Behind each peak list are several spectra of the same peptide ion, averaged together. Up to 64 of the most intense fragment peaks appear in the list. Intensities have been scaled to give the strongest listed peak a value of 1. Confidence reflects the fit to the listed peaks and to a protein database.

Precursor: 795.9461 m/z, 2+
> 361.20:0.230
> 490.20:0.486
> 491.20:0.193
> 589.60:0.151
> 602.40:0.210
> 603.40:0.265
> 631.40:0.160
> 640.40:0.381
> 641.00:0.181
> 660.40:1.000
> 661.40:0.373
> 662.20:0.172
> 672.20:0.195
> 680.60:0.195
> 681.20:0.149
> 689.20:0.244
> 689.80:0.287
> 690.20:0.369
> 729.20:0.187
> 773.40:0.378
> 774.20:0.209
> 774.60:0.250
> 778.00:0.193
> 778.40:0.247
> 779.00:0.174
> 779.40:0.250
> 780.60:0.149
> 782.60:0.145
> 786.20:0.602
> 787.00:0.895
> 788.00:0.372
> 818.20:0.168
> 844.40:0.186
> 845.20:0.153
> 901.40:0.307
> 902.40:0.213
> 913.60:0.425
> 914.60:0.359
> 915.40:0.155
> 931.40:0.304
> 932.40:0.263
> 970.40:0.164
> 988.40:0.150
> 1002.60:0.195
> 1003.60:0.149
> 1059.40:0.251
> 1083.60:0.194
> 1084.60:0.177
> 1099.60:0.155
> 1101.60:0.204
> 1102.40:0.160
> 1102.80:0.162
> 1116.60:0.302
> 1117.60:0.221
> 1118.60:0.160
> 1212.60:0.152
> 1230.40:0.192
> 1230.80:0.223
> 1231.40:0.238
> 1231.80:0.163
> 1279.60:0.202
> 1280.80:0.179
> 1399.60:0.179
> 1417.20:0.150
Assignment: VIVYGGTGALGLESVR, high, 99%
Molecular formula: C71H119N19O22
Calculated monoisotopic mass: 1589.8777 Da
Matched intensity: 57%
Annotated peaks:
> 361.20:0.230 y3+
> 490.20:0.486 y4+
> 491.20:0.193 y4+ isotope
> 589.60:0.151 ?
> 602.40:0.210 ?
> 603.40:0.265 y5+
> 631.40:0.160 ?
> 640.40:0.381 y13++
> 641.00:0.181 ?
> 660.40:1.000 y6+
> 661.40:0.373 y6+ isotope
> 662.20:0.172 ?
> 672.20:0.195 b7-H2O+
> 680.60:0.195 ?
> 681.20:0.149 ?
> 689.20:0.244 ?
> 689.80:0.287 y14++
> 690.20:0.369 b7+
> 729.20:0.187 b8-H2O+
> 773.40:0.378 y7+
> 774.20:0.209 ?
> 774.60:0.250 ?
> 778.00:0.193 ?
> 778.40:0.247 ?
> 779.00:0.174 ?
> 779.40:0.250 ?
> 780.60:0.149 ?
> 782.60:0.145 ?
> 786.20:0.602 ?
> 787.00:0.895 parent-H2O++
> 788.00:0.372 ?
> 818.20:0.168 b9+
> 844.40:0.186 y8+
> 845.20:0.153 ?
> 901.40:0.307 y9+
> 902.40:0.213 y9+ isotope
> 913.60:0.425 ?
> 914.60:0.359 ?
> 915.40:0.155 ?
> 931.40:0.304 b10+
> 932.40:0.263 ?
> 970.40:0.164 b11-H2O+
> 988.40:0.150 b11+
> 1002.60:0.195 y10+
> 1003.60:0.149 y10+ isotope
> 1059.40:0.251 y11+
> 1083.60:0.194 b12-H2O+
> 1084.60:0.177 ?
> 1099.60:0.155 y12-NH3+
> 1101.60:0.204 b12+
> 1102.40:0.160 b12+ isotope
> 1102.80:0.162 ?
> 1116.60:0.302 y12+
> 1117.60:0.221 y12+ isotope
> 1118.60:0.160 ?
> 1212.60:0.152 b13-H2O+
> 1230.40:0.192 ?
> 1230.80:0.223 b13+
> 1231.40:0.238 ?
> 1231.80:0.163 ?
> 1279.60:0.202 y13+
> 1280.80:0.179 ?
> 1399.60:0.179 ?
> 1417.20:0.150 ?

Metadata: In terms of species, the sample is from Danio rerio. These are CID spectra. The fragment scans are low resolution (about ±0.5 m/z).